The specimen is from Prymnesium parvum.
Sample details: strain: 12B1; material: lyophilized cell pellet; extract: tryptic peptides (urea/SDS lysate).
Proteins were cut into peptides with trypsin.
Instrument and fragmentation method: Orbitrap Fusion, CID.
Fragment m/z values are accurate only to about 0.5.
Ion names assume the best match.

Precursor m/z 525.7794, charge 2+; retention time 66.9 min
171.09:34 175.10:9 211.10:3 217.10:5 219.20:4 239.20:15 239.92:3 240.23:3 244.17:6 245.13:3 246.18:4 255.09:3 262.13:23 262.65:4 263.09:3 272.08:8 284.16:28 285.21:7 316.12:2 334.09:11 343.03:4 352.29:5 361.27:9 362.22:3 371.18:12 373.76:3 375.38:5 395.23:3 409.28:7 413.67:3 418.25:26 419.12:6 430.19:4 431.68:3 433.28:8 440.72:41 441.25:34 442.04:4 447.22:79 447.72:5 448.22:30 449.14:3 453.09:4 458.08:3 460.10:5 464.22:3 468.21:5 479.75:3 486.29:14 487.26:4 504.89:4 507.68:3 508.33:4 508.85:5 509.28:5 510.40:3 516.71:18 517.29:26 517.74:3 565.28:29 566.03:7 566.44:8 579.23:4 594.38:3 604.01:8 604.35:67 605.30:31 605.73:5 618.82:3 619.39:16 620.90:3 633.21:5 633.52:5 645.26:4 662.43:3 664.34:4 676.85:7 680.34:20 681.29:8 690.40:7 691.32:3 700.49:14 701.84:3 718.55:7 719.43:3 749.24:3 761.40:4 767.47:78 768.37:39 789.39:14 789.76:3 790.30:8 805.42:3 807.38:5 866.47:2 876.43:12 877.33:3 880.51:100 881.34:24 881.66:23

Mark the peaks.
175.10  y1+
262.13  y2+
361.27  y3+
418.25  y4+
565.28  y5+
680.34  y6+
767.47  y7+
880.51  y8+
440.72  y8++
171.09  b2+
284.16  b3+
371.18  b4+
486.29  b5+
690.40  b7+
789.39  b8+
876.43  b9+
244.17  y2-H2O+
468.21  b5-H2O+
516.71  precursor-H2O++
362.22  y3+ isotope
419.12  y4+ isotope
487.26  b5+ isotope
681.29  y6+ isotope
691.32  b7+ isotope
768.37  y7+ isotope
877.33  b9+ isotope
881.34  y8+ isotope

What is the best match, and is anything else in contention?
AVISDFGVSR
Confidence in the match: 0.99

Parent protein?
Protein kinase domain-containing protein (AB1Y20_003162, A0AB34JDT4), residues 336 to 345.

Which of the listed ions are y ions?
y1, y2, y3, y4, y5, y6, y7 and y8.